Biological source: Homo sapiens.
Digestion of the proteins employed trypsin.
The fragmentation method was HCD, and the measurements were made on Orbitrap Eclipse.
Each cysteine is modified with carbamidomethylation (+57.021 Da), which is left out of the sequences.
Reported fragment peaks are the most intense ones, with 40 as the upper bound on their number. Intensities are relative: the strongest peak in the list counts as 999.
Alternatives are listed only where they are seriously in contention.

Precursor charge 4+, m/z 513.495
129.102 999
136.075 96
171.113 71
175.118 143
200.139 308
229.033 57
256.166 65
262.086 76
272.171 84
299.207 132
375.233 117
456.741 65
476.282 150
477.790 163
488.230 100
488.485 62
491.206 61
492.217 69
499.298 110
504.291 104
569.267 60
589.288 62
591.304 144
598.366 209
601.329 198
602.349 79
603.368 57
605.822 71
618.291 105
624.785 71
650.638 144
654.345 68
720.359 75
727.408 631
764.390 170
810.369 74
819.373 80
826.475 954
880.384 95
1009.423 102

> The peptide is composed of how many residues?
17 amino acid residues.

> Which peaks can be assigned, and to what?
y1 +R (175.12) | y3 +SL (375.23) | y4 +T (476.28) | y5 +D (591.30) | y6 +E (720.36) | y7 +C (880.38) | y8 +E (1009.42) | y9++ +K (569.27) | y13++ (819.37) | y14+++ +K (589.29) | y15+++ +S (618.29) | y16+++ +P (650.64) | y16++++ (488.23) | y10-H2O++ (624.79) | y13-H2O++ (810.37) | a2 (171.11) | y16++++ 13C (488.49)

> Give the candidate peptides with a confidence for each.
TPSKEEIEKECEDTSLR, probability 0.99
Another precursor seems to contribute: AKVEVNIPR, charge 2, m/z 513.31; its peaks: b2 (200.14) | y2 (272.17) | b3 (299.21) | y4 (499.30) | y5 (598.37) | y6 (727.41) | y7 (826.48)